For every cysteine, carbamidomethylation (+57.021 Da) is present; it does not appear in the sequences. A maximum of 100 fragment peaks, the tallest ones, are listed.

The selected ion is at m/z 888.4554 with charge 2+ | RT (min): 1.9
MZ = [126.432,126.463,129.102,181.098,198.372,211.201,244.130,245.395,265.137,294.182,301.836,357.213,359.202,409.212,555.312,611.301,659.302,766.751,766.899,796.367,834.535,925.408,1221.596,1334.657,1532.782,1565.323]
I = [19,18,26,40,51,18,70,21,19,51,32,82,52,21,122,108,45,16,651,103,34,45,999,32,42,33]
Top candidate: KDPTLPAKEHGNEPSR 90%
Modified residues: none; Chemical formula: C75H122N24O26; Matched intensity: 82%; Protein: Uncharacterized protein (SMACR_05766, A0A8S8ZQQ4); Species: Sordaria macrospora
Fragment assignments:
y3 +PSR 359.202
y6 +GNE 659.302
y7 +H 796.367
y8 +E 925.408
y11 +PAK 1221.596
y11++ 611.301
y12 +L 1334.657
y14 +PT 1532.782
y14++ 766.899
b2 +KD 244.130
b5 +PTL 555.312

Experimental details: Sample organism: Sordaria macrospora. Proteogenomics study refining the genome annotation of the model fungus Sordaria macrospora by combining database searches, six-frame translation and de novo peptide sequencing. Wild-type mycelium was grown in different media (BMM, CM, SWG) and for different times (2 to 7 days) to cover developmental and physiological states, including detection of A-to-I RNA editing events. Protein digestion was performed with trypsin.